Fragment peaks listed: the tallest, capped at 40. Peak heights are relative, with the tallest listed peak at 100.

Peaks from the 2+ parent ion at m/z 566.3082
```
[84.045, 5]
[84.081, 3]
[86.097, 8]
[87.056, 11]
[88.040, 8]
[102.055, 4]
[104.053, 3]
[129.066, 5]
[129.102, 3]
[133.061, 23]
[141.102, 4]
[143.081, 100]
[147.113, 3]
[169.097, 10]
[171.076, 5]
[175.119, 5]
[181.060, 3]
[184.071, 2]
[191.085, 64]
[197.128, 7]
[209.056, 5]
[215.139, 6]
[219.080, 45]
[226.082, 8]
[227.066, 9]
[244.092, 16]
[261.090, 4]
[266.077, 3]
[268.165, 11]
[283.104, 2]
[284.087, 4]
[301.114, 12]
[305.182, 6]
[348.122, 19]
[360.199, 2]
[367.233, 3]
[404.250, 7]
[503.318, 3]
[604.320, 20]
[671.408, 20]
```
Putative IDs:
1. SMEIPAVVGTK [99%]
Elemental formula: C49H86N12O16S
Calculated mass: 1130.6005 Da
Mass error: +1.1 ppm
Backbone bonds with an ion: 7 of 10
Measured neutral mass: 1130.602 Da
Residues the ladder does not order: S1-M2, P5-A6, G9-T10
Labelled peaks: immonium E-H2O at 84.05 | immonium K-NH3 at 84.08 | immonium L/I at 86.10 | immonium E at 102.06 | immonium M at 104.05 | y1-H2O at 129.10 | y1 at 147.11 | a2 at 191.09 | b2 at 219.08 | int(PAV) at 268.17 | y3 at 305.18 | b3 at 348.12 | int(PAVV) at 367.23 | y4 at 404.25 | y5 at 503.32 | y7 at 671.41

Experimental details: The sample material stems from Priestia megaterium NBRC 15308 = ATCC 14581. Recorded for this sample: strain: NBRC 15308 (ATCC 14581). The proteins were cleaved with trypsin. Acquired on Q Exactive.